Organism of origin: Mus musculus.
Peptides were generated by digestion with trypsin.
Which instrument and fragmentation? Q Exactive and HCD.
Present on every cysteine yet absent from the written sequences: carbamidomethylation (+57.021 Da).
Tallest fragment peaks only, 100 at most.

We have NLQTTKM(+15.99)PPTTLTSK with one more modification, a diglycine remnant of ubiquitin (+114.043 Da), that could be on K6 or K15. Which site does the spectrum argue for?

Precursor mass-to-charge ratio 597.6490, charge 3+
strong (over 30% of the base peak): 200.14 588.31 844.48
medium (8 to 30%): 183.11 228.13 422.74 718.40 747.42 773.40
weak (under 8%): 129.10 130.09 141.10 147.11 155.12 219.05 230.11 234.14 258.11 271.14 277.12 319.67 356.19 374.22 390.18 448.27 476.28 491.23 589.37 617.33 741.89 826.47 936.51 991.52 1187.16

The modification lies on K6, hence NLQTTK(+114.04)M(+15.99)PPTTLTSK. When tested against y8++ at 422.74, y7 at 747.42 and y8 at 844.48, the placement at K6 holds and the placement at K15 does not.

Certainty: 99%
Labelled peaks: 129.10 is y1-H2O | 130.09 is y1-NH3 | 147.11 is y1 | 200.14 is a2 | 228.13 is b2 | 230.11 is QT internal | 234.14 is y2 | 356.19 is b3 | 374.22 is y7++ | 390.18 is K(+114.04)M(+15.99) internal | 422.74 is y8++ | 448.27 is y4 | 491.23 is TK(+114.04)M(+15.99) internal | 617.33 is y10++ | 747.42 is y7 | 773.40 is y13-H2O++ | 826.47 is y8-H2O | 844.48 is y8 | 991.52 is y9